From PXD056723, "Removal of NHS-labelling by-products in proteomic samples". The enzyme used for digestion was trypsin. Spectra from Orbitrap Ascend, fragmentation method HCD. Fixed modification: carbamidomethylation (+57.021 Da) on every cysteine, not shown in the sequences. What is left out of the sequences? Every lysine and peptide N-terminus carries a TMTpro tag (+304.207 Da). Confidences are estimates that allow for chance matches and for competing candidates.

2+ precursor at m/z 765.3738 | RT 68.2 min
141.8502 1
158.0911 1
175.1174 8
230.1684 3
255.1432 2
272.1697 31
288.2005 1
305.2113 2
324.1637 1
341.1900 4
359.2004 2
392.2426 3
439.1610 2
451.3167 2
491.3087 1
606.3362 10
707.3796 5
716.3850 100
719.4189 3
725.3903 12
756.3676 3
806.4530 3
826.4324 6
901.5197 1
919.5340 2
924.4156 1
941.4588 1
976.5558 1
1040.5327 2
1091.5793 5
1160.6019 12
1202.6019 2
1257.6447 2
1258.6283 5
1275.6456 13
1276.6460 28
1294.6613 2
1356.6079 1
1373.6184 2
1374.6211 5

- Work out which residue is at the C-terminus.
  That is arginine (R).

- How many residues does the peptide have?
  Its length is 11 residues.

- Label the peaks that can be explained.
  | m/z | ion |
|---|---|
| 158.0911 | y1-NH3 |
| 175.1174 | y1 |
| 255.1432 | y2-NH3 |
| 272.1697 | y2 |
| 305.2113 | cleaved tag |
| 341.1900 | y3-H3PO4 |
| 392.2426 | b1 |
| 491.3087 | b2 |
| 606.3362 | b3 |
| 716.3850 | parent-H3PO4²⁺ |
| 719.4189 | b4 |
| 756.3676 | parent-H2O²⁺ |
| 806.4530 | b5 |
| 826.4324 | y8-H3PO4 |
| 901.5197 | b6-H2O |
| 919.5340 | b6 |
| 924.4156 | y8 |
| 941.4588 | y9-H3PO4 |
| 976.5558 | b7 |
| 1040.5327 | y10-H3PO4 |
| 1091.5793 | b8 |
| 1160.6019 | b9-H3PO4 |
| 1257.6447 | b10-H3PO4 |

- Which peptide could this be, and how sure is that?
  1) SVDISLGDS[+79.9663]PR (0.99)

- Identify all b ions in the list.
  b1, b2, b3, b4, b5, b6, b7 and b8.

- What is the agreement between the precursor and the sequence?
  Theory gives m/z 765.3802; the error is then -8.4 ppm.

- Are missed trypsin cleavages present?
  Missed cleavages: none.

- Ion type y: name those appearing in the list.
  y1, y2 and y8.